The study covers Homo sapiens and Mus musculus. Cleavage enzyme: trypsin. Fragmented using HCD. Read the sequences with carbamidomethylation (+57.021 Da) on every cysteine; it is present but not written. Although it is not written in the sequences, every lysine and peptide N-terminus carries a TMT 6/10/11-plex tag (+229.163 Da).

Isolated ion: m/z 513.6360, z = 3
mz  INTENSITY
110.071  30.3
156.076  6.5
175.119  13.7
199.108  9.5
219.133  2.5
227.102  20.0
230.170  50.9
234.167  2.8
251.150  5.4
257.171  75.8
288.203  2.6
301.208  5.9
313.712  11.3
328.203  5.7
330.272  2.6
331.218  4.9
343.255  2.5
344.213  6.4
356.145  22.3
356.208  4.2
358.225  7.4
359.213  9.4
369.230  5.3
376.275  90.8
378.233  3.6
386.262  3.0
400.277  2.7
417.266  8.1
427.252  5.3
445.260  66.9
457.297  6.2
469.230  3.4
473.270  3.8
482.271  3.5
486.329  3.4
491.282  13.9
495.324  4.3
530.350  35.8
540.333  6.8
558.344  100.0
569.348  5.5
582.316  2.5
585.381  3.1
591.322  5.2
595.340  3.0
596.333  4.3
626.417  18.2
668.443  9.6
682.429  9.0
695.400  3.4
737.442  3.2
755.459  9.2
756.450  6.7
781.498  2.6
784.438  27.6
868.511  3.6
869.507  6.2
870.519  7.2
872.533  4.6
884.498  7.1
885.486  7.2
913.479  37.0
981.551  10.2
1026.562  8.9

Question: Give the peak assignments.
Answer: b4+ (558.344), y1+ (376.275), y2++ (257.171), b3+ (445.260), cleaved tag (230.170), b7+ (913.479), a4+ (530.350), immonium H (110.071), b6+ (784.438), internal PEE (356.145), internal PE (227.102), y3+ (626.417), y6++ (491.282), y3++ (313.712), y6+ (981.551), internal PE-CO (199.108), y4+ (755.459), b8+ (1026.562), a3+ (417.266), b2+ (358.225), a7+ (885.486), y5+ (884.498), b4-H2O+ (540.333), b1+ (301.208), internal LH (251.150), b3-H2O+ (427.252), y4-H2O++ (369.230), y2-H2O+ (495.324), y4++ (378.233), y6-H2O++ (482.271), internal IPEE (469.230), y4-H2O+ (737.442), b9++ (582.316)

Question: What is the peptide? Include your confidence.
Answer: AGSIPEELHK
Match probability: 0.99

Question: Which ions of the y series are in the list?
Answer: y1, y2, y3, y4, y5 and y6.

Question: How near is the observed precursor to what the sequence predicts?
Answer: Calc. m/z 513.6363, error -0.5 ppm.